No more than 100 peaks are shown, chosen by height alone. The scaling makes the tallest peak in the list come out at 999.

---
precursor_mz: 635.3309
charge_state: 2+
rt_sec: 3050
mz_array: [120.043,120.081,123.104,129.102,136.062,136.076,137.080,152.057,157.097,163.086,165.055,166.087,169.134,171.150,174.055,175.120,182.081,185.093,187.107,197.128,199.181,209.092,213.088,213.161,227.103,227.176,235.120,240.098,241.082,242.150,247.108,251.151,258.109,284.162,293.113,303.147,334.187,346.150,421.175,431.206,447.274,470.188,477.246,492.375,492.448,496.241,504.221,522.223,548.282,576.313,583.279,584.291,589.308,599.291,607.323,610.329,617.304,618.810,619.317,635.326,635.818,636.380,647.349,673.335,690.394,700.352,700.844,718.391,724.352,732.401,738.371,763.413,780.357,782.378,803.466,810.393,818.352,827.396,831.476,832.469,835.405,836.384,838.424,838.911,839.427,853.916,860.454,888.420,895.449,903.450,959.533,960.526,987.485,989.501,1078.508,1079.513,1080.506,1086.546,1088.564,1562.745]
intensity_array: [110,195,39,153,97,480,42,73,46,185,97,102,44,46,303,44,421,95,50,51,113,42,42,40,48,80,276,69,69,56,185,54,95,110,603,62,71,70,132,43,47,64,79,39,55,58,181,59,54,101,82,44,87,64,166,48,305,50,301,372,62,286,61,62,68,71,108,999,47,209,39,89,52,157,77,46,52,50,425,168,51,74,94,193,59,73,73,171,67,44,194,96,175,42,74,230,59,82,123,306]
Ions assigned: imm. Y at 136.076; imm. Y+i at 137.080; a2 at 169.134; y1 at 182.081; b2 at 197.128; y2-H2O at 293.113; b3 at 334.187; y3-H2O at 421.175; b4 at 447.274; internal PHLE at 477.246; internal PHLEA at 548.282; b5 at 576.313; internal PHLEAA at 619.317; parent^2 at 635.326; b6 at 647.349; a7 at 690.394; b7 at 718.391; b8 at 831.476; b9 at 959.533; b10 at 1088.564
Likeliest peptide: VPHLEAALQEY
Match confidence: 99%
Molecular formula: C58H88N14O18
Monoisotopic mass: 1268.6401 Da
Precursor mass error: +5.6 ppm
Intensity explained: 37%
Backbone bonds with an ion: 9 of 10
From protein: Prolyl 3-hydroxylase 1 (P3H1, Q32P28)
Position in protein: 225-235
Species: Homo sapiens

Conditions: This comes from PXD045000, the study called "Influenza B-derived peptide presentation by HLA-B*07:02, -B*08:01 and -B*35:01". Sample origin: Homo sapiens. Conditions of this sample: strain: C1R.B*35:01; material: B-lymphoblastoid cells; genotype: transfected with HLA-B*35:01; treatment: uninfected; extract: HLA class I peptides immunopurified with W6/32 antibody; fraction: pool 2. The workflow contained no protease digestion step. Analysis was carried out on Q Exactive.